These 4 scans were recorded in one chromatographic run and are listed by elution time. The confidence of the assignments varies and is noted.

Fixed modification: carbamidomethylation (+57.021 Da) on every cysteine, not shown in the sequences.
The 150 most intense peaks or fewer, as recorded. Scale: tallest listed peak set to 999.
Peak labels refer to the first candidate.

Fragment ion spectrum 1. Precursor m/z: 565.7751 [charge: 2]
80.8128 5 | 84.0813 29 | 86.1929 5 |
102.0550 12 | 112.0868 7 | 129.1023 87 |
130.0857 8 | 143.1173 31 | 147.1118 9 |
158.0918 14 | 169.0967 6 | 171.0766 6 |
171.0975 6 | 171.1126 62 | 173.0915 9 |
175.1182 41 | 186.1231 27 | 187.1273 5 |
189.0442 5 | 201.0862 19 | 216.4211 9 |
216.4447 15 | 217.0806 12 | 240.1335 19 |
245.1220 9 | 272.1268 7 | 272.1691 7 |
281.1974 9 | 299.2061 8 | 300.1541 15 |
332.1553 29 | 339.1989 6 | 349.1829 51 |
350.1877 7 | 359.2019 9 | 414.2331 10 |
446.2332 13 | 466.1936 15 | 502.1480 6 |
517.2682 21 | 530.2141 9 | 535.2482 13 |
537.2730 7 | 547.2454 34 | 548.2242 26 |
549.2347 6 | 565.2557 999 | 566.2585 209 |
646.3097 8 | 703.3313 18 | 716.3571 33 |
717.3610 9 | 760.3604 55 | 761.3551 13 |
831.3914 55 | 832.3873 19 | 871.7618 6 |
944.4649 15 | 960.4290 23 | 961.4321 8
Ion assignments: 175.1182 y_1; 272.1691 y_2; 359.2019 y_3; 446.2332 y_4; 517.2682 y_5; 646.3097 y_6; 703.3313 y_7; 760.3604 y_8; 831.3914 y_9; 960.4290 y_10; 171.1126 b_2; 300.1541 b_3; 158.0918 y_1-17; 143.1173 a_2; 102.0550 immonium E; 112.0868 immonium R-17; 832.3873 y_9+i; 961.4321 y_10+i
Rank 1: VAEAGGEASSPR, confident

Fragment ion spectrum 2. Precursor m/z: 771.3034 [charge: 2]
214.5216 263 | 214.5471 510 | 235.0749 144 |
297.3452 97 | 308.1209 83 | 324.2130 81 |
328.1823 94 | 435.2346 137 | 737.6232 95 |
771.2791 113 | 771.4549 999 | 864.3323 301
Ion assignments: 864.3323 y_8; 235.0749 b_2
Rank 1: M[+15.9949]SGADTVGDDDEASR, possible

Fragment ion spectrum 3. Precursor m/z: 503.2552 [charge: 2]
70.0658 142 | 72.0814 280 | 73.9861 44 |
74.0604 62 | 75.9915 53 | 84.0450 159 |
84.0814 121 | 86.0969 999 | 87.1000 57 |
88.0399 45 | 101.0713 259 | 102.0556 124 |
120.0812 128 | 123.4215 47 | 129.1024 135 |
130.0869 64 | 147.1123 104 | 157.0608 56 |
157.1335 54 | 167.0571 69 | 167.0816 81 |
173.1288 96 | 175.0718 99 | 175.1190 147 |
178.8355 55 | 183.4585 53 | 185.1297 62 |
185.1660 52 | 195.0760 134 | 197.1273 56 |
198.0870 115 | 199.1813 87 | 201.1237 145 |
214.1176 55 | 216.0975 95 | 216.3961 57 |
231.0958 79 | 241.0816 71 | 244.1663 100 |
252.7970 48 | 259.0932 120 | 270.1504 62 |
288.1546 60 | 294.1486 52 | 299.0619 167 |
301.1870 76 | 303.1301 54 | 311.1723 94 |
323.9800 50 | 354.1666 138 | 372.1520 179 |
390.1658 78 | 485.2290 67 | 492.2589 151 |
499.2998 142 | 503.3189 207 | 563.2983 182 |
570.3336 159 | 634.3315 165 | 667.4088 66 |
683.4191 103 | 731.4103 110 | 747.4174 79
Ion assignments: 175.1190 y_1; 492.2589 y_4; 563.2983 y_5; 634.3315 y_6; 747.4174 y_7; 259.0932 b_2; 499.2998 y_5-64; 570.3336 y_6-64; 683.4191 y_7-64; 241.0816 b_2-18; 354.1666 b_3-18; 102.0556 a_1; 231.0958 a_2; 214.1176 internal AAA; 72.0814 immonium V; 84.0450 immonium E-18; 86.0969 immonium L/I; 87.1000 immonium L/I+i
Rank 1: EELAAAM[+15.9949]VR, confident

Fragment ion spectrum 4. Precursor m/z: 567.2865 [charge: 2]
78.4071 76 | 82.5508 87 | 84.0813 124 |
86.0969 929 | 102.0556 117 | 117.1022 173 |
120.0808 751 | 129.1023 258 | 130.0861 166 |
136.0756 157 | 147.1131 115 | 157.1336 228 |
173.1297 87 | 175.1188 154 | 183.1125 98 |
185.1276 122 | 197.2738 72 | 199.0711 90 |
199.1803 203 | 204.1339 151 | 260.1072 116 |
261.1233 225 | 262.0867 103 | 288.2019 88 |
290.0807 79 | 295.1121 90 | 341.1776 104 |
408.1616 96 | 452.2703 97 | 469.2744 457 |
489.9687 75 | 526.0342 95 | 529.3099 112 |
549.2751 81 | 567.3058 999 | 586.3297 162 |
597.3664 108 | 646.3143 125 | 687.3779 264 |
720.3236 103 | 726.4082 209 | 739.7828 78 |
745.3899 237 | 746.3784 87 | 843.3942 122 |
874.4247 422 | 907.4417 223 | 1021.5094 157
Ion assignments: 147.1131 y_1; 204.1339 y_2; 469.2744 y_5; 597.3664 y_6; 726.4082 y_7; 261.1233 b_2; 408.1616 b_3; 129.1023 y_1-18; 130.0861 y_1-17; 84.0813 immonium K-17; 102.0556 immonium E; 120.0808 immonium F
Rank 1: [+42.0106]-AFM[+15.9949]EKPPAGK, confident

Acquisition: Derived from Homo sapiens. Proteins were cut into peptides with trypsin. Spectra were recorded on Q Exactive HF using HCD fragmentation.